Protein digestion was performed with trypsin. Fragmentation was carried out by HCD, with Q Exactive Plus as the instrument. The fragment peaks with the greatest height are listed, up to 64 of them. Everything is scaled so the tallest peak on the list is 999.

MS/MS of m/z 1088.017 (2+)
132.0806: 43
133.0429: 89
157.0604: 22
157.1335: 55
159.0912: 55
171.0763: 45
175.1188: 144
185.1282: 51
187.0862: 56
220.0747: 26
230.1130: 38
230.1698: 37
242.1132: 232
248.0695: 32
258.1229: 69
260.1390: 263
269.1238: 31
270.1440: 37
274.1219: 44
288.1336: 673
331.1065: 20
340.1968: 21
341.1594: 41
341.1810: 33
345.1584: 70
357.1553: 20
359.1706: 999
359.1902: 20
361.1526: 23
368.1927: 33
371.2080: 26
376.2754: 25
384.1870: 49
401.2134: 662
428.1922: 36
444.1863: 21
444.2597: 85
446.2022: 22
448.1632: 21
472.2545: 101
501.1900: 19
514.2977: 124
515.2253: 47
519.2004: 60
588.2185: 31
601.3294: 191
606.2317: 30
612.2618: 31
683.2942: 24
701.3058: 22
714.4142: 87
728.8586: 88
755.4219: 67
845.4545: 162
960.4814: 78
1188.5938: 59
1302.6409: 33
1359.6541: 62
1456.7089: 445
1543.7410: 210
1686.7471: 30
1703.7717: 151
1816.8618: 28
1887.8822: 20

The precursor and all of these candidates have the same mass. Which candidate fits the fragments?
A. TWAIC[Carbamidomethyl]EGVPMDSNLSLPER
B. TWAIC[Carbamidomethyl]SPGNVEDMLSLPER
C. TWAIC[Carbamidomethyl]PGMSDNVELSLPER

B
Tally of matched b and y ions: 12 for A, 19 for B and 12 for C.

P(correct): 99%
What each peak is:
ion	m/z
y1	175.1188
y3	401.2134
y4	514.2977
y5	601.3294
y6	714.4142
y7	845.4545
y8	960.4814
y10	1188.5938
y11	1302.6409
y12	1359.6541
y13	1456.7089
y13^2+	728.8586
y14	1543.7410
y15	1703.7717
y16	1816.8618
y17	1887.8822
b2	288.1336
b3	359.1706
b4	472.2545
y3-NH3	384.1870
y15-NH3	1686.7471
b3-H2O	341.1594
b6-H2O	701.3058
a2	260.1390
a4	444.2597
int. AI-CO	157.1335
int. AI	185.1282
int. C[Carbamidomethyl]S-CO	220.0747
int. SPG	242.1132
int. C[Carbamidomethyl]S	248.0695
int. WA	258.1229
int. PGN	269.1238
int. IC[Carbamidomethyl]	274.1219
int. AIC[Carbamidomethyl]	345.1584
int. IC[Carbamidomethyl]S	361.1526
int. PGNV	368.1927
int. WAI	371.2080
int. PGNVED	612.2618
imm. C(cam)	133.0429
imm. W	159.0912